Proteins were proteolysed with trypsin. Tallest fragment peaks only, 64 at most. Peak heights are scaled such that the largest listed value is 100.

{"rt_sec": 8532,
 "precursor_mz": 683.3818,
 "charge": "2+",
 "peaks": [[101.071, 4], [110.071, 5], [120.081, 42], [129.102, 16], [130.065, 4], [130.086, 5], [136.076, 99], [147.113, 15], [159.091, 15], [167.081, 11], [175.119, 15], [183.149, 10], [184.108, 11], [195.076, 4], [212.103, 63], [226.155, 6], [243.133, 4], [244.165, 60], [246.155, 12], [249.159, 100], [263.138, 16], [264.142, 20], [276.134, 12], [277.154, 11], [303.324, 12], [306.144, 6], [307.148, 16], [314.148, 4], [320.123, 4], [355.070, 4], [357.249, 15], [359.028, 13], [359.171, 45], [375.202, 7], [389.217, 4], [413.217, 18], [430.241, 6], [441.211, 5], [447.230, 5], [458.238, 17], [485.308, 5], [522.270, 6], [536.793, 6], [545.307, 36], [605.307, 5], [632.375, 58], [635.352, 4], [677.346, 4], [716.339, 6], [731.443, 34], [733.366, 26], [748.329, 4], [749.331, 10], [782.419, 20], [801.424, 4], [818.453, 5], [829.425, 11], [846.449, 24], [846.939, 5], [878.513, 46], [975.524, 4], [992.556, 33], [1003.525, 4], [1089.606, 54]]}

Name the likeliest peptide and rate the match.
#1 YIPNFVFQLPK - 0.99

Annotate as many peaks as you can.
249.159 → a2
136.076 → immonium Y
212.103 → int PN
244.165 → y2
632.375 → y5
1089.606 → y9
878.513 → y7
359.171 → int PNF
120.081 → immonium F
545.307 → y9(2+)
731.443 → y6
992.556 → y8
733.366 → int PNFVFQ
458.238 → int PNFV
129.102 → y1-H2O
147.113 → y1
357.249 → y3
276.134 → int FQ
184.108 → int PN-CO
277.154 → b2
375.202 → int VFQ
522.270 → int FVFQ
226.155 → y2-H2O
536.793 → y9-NH3(2+)
605.307 → int PNFVF
485.308 → y4
130.086 → y1-NH3
389.217 → int FQL
975.524 → y8-NH3
101.071 → immonium Q